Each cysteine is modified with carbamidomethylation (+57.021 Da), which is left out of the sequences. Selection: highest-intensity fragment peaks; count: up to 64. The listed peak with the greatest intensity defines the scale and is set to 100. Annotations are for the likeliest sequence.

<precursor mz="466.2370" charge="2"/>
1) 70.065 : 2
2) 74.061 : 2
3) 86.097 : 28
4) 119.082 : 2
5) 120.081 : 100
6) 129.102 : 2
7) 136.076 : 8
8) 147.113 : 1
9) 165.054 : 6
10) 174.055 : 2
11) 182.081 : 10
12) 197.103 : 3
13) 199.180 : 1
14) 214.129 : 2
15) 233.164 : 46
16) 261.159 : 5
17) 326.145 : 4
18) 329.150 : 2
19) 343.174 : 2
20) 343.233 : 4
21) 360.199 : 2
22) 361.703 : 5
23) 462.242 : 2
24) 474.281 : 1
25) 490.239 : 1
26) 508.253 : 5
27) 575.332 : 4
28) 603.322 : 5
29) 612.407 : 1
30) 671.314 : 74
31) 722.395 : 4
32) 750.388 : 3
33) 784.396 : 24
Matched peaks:
mz,ion
182.081,y1 +Y
329.150,y2 +F
671.314,y5 +GRE
784.396,y6 +L
261.159,b2 +FL
474.281,b4 +GR
603.322,b5 +E
750.388,b6 +F
233.164,a2
575.332,a5
722.395,a6
214.129,internal GR
343.174,internal GRE
490.239,internal GREF
86.097,imm L/I
120.081,imm F
136.076,imm Y
Peptide: FLGREFY, 0.99
Modified residues: none | Theoretical neutral mass: 930.4600 Da | Mass error: -0.5 ppm | Bond coverage: 5 of 6 | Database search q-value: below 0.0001 | Organism: Sordaria macrospora | Precursor neutral mass: 930.459 Da

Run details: The sample is from Sordaria macrospora. Conditions of this sample: strain: R19027 (wild type); genotype: wild type; genome: PRJNA391581; material: mycelium; time: 7 days; medium: BMM liquid medium; method: trypsin digestion, pH 8. Enzyme: trypsin.